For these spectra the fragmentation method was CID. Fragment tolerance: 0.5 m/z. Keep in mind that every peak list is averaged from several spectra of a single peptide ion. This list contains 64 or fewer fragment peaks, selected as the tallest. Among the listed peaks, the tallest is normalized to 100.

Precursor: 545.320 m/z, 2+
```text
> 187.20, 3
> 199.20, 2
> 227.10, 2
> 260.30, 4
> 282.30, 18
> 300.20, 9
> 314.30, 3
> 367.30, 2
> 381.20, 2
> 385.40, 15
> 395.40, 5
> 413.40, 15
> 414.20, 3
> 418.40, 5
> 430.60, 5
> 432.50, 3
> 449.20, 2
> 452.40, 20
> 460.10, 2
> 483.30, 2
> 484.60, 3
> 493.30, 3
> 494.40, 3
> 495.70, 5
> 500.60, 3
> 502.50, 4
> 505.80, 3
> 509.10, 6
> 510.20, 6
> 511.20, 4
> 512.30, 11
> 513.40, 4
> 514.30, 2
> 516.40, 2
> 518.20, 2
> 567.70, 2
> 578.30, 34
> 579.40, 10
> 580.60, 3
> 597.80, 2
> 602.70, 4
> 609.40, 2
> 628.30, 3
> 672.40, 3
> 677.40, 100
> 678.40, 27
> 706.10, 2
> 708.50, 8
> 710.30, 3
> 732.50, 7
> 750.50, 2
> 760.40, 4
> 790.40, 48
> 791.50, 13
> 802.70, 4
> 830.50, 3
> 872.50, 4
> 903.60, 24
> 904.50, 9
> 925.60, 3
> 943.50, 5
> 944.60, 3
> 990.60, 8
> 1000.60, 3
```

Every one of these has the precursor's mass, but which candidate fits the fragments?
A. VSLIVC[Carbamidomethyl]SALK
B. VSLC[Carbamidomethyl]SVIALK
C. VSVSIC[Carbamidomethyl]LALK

VSLIVC[Carbamidomethyl]SALK, listed as A. b and y ions matched to peaks: 17 for A, 12 for B and 8 for C.

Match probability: 0.99
Peak annotations:
b(2) 187.20
y(2) 260.30
b(3)-H2O 282.30
b(3) 300.20
y(3)-NH3 314.30
a(4) 385.40
b(4)-H2O 395.40
b(4) 413.40
b(4) iso1 414.20
y(4) 418.40
y(8)²⁺ 452.40
b(5) 512.30
b(5) iso1 513.40
y(5) 578.30
y(5) iso1 579.40
b(6) 672.40
y(6) 677.40
y(6) iso1 678.40
y(7) 790.40
y(7) iso1 791.50
b(8) 830.50
y(8) 903.60
y(8) iso1 904.50
b(9)-H2O 925.60
b(9) 943.50
b(9) iso1 944.60
y(9) 990.60